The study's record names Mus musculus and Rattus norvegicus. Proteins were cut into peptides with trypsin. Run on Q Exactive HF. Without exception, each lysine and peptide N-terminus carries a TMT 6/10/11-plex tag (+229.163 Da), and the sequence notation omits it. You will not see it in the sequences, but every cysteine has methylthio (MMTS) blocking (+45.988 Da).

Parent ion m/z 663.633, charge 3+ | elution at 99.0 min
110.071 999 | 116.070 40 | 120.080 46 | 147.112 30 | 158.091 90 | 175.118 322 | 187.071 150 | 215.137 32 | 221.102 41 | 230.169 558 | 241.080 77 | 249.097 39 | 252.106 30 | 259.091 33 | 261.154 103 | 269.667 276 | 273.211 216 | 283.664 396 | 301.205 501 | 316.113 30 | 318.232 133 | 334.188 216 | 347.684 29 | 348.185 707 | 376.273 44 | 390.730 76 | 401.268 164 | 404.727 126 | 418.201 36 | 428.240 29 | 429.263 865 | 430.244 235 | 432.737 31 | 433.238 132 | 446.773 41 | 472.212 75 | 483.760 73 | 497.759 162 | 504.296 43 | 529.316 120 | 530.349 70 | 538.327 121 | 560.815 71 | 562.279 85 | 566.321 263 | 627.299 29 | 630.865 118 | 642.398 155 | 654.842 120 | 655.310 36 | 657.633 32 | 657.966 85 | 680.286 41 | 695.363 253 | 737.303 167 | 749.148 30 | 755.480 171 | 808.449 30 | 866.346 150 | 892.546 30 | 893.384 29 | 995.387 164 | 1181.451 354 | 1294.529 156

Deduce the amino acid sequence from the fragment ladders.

Precursor m/z = 663.633, charge = 3+, neutral mass = 1987.877 Da.

Here is the y series, read from the C-terminus and starting from water plus a proton (19.018):
y1 175.118: +156.100 = R
y3 418.201: +243.083 = maybe D + Q, or E + N, or G + W; order not shown
y5 680.286: +262.085 = maybe C(+45.99) + L/I, or D + F, or M + M; order not shown
y6 737.303: +57.017 = G
y7 866.346: +129.043 = E
y8 995.387: +129.041 = E
y 1181.451: +186.064 = maybe W, or A + D, or E + G; order not shown
y 1294.529: +113.078 = L/I
Last y ion to MH+: 694.36 = a gap (residues unknown)

b ions: N-terminus first, starting mass one proton (1.007):
b1 301.205: +300.198 = A with the terminal +229.16
b2 429.263: +128.058 = Q
b3 566.321: +137.058 = H
b4 695.363: +129.042 = E
b5 808.449: +113.086 = L/I

Together the steps give AQHEL[186.064]EEG[262.085][243.083]R, with each open stretch written as its mass. Mass does not tell L from I, so L stands for either.

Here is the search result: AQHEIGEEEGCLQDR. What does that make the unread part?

GE accounts for the 186.064 gap (calc. 186.064).
C(mmts)L accounts for the 262.085 gap (calc. 262.081).
QD accounts for the 243.083 gap (calc. 243.086).
Total: 1987.893 Da calculated, 1987.877 Da from the precursor.

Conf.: 99%
Peak labels:
m/z 110.071: Imm-H
m/z 429.263: b(2)
m/z 348.185: b(4)++
m/z 230.169: whole tag
m/z 301.205: b(1)
m/z 283.664: b(3)++
m/z 1181.451: y(10)
m/z 175.118: y(1)
m/z 566.321: b(3)
m/z 695.363: b(4)
m/z 273.211: a(1)
m/z 737.303: y(6)
m/z 401.268: a(2)
m/z 995.387: y(8)
m/z 497.759: b(7)++
m/z 1294.529: y(11)
m/z 866.346: y(7)
m/z 187.071: int(GE)
m/z 433.238: b(6)++
m/z 404.727: b(5)++
m/z 538.327: a(3)
m/z 158.091: y(1)-NH3
m/z 562.279: b(8)++
m/z 241.080: int(EE-H2O)
m/z 680.286: y(5)
m/z 418.201: y(3)
m/z 655.310: b(10)++
m/z 259.091: int(EE)
m/z 657.633: precursor-H2O+++
m/z 808.449: b(5)
m/z 316.113: int(GEE)